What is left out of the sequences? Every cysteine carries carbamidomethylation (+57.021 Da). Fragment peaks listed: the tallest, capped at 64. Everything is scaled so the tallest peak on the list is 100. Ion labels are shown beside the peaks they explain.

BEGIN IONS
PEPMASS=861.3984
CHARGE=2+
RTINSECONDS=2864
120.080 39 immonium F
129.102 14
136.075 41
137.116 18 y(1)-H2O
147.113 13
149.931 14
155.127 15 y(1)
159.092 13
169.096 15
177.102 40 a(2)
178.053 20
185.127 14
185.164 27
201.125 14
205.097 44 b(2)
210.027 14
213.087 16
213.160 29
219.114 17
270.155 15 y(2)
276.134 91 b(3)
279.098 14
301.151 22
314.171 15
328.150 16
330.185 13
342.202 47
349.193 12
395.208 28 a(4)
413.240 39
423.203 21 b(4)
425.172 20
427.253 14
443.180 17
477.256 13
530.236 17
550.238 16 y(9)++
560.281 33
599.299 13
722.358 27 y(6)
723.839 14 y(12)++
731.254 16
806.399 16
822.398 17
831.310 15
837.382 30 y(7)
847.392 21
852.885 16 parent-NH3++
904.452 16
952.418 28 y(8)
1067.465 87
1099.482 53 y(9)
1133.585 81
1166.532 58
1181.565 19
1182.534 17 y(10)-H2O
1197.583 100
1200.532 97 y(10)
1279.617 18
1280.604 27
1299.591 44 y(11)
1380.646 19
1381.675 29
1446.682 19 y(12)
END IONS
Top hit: GFAFVTFDDHDTVDK[Label:13C(6)15N(2)] (confidence 0.99)
PTMs: a heavy SILAC label on K15
Intensity explained: 38%
Backbone bonds with an ion: 10 of 14
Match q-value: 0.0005
Source protein: Heterogeneous nuclear ribonucleoprotein A3 (HNRNPA3, P51991)
Residues: 168-182
Observed mass: 1720.782 Da

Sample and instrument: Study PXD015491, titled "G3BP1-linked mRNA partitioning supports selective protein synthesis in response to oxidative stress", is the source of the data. Sample species: Homo sapiens. The sample: strain: PC-3; material: cells; extract: streptavidin pull-down of APEX-biotinylated proteins; silac mix: light empty-vector APEX control and heavy APEX-G3BP1. The proteins had been digested by trypsin. Instrument: Orbitrap Fusion Lumos; fragmentation: HCD.